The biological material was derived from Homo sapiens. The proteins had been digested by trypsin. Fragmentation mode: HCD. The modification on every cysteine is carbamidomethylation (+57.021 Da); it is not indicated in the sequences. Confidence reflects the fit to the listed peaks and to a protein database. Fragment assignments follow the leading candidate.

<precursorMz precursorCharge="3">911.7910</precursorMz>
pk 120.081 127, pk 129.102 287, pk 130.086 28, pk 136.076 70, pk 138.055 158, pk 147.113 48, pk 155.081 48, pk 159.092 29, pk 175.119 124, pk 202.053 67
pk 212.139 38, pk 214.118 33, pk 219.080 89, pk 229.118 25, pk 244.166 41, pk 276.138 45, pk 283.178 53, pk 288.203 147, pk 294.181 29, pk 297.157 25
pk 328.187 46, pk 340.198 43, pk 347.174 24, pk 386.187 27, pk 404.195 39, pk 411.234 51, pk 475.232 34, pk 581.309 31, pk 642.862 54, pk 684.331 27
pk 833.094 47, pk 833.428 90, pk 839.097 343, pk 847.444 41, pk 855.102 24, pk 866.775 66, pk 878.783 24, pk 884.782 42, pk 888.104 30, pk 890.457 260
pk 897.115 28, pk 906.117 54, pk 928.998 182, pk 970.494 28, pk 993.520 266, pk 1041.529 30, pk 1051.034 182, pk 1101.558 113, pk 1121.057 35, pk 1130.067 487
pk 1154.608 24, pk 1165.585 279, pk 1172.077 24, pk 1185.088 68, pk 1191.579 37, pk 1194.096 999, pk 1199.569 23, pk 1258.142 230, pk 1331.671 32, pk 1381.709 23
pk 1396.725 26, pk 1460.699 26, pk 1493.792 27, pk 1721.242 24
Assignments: y1 +R 175.12, y2 +I 288.20, y11^2+ 642.86, y16^2+ 929.00, y17^2+ +E 993.52, y18^2+ +D 1051.03, y19^2+ +T 1101.56, y20^2+ +G 1130.07, y21^2+ +A 1165.59, y22^2+ +G 1194.10, y23^2+ +K 1258.14, y23^3+ 839.10, y24^2+ +M[Oxidation] 1331.67, b2 +AM[Oxidation] 219.08, b3 +K 347.17, b4 +G 404.20, b5 +A 475.23, y8-17 970.49, y9-17 1041.53, y10-17 1154.61, y20-18^2+ 1121.06, y22-18^2+ 1185.09, b2-64 155.08, b3-64 283.18, b4-64 340.20, b4-18 386.19, b5-64 411.23, b5-18^2+ 229.12, b8-64 684.33, prec-64^3+ 890.46, prec-17^3+ 906.12, int M[Oxidation]K 276.14
Call: AM[Oxidation]KGAGTDEGCLIEILASRTPEEIR [very high]
Elemental formula: C113H193N33O41S2; Monoisotopic mass: 2732.3473 Da; Mass error: +1.4 ppm; Share of listed intensity explained: 73%; Bonds covered: 12 of 24; Species: Homo sapiens; Residues whose order the peaks leave open: G10-E14, I15-E23